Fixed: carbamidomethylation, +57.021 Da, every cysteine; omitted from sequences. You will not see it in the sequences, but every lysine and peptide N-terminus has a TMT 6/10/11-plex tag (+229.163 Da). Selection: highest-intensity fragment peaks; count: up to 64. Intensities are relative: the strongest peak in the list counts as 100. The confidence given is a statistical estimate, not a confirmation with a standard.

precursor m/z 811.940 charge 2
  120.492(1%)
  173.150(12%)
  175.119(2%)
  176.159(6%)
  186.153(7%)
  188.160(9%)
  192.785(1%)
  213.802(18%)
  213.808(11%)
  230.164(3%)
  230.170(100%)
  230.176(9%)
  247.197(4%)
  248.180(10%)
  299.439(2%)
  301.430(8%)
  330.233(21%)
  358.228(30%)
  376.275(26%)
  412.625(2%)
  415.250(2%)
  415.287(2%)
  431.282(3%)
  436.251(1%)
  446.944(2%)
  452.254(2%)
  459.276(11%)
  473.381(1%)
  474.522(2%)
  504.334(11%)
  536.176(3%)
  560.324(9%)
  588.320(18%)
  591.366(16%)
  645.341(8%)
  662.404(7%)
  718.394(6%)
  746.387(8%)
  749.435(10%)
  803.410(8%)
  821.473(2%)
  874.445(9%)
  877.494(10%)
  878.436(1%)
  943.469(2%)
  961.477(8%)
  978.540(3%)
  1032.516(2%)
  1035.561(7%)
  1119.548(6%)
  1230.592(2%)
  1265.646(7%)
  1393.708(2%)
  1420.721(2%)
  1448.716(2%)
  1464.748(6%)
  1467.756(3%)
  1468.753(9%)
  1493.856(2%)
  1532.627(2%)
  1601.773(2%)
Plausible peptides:
- QTEGTGASASQK (prob. 0.99)
Mods: only the fixed ones; Calculated mass: 1621.8677 Da; Bonds covered: 11 of 11; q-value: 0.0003; Protein: Next to BRCA1 gene 1 protein (Nbr1, P97432); Location: 527-538; Taxon: Mus musculus; Observed mass: 1621.865 Da; Residues whose order the peaks leave open: none
Peak labels: 230.17 cleaved tag, 330.23 a1, 358.23 b1, 376.28 y1, 431.28 a2, 459.28 b2, 504.33 y2, 560.32 a3, 588.32 b3, 591.37 y3, 645.34 b4, 662.40 y4, 718.39 a5, 746.39 b5, 749.44 y5, 803.41 b6, 874.45 b7, 877.49 y7, 943.47 b8-H2O, 961.48 b8, 978.54 y8, 1032.52 b9, 1035.56 y9, 1119.55 b10, 1265.65 y11

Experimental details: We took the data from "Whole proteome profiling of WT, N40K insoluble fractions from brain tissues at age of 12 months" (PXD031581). The material is from Mus musculus. The sample: run type: fraction series; material: hippocampus; time: 12 months of age; extract: RIPA-insoluble fraction (8 M urea, 2% SDS); tmt mix: wild type and N40K transgenic; fraction: 29. Digestion was done with trypsin. Acquired on Q Exactive HF with HCD.